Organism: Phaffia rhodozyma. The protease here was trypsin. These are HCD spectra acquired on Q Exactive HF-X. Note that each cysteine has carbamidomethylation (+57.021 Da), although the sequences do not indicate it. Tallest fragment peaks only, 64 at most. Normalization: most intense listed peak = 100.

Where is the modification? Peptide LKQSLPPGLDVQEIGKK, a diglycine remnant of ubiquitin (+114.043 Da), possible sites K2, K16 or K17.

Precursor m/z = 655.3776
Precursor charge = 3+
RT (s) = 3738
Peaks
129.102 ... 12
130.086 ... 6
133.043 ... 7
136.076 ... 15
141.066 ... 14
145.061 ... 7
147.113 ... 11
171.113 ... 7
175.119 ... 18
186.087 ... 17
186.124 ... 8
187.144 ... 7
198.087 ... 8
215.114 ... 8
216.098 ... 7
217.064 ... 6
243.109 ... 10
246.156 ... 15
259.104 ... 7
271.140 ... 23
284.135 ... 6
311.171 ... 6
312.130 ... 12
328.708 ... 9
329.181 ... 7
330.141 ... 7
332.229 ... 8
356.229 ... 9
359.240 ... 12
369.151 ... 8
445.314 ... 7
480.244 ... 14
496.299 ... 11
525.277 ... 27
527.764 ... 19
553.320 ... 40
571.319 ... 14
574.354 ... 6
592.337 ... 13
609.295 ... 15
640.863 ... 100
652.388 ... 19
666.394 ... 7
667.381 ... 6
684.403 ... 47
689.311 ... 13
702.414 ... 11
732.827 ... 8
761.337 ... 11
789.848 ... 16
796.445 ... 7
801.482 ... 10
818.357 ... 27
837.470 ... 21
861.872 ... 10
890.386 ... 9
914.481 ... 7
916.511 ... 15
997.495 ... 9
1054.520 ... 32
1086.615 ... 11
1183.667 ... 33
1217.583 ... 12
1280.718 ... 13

K2 accounts for y12^2+ at 640.863, b5 at 684.403 and y11 at 1183.667, which K16 cannot do. Checked against y12^2+ at 640.863, b5 at 684.403 and y11 at 1183.667: K2 fits, no fit for K17. Position of the modification: K2. Written out: LK[GG]QSLPPGLDVQEIGKK.

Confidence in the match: 99%
Peak labels:
129.102  y1-H2O
130.086  y1-NH3
147.113  y1
171.113  int. GL
186.124  int. GK
198.087  int. QS-H2O
216.098  int. QS
311.171  int. QSL-H2O
329.181  int. QSL
332.229  y3
356.229  b2
445.314  y4
480.244  int. PPGLD
571.319  b4
574.354  y5
592.337  y11^2+
640.863  y12^2+
666.394  b5-H2O
667.381  b5-NH3
684.403  b5
702.414  y6
801.482  y7
916.511  y8
1086.615  y10
1183.667  y11
1280.718  y12
Further peaks fit a co-eluting peptide: GGAGSGGGSCYGCGQVGHLAR, 3+, precursor 655.62. Ions: y1 175.119, b3 186.087, b4 243.109, y2 246.156, b5 330.141, y3 359.240, y4 496.299, y5 553.320, y6 652.388, y8 837.470, y9 997.495, y10 1054.520, y11 1217.583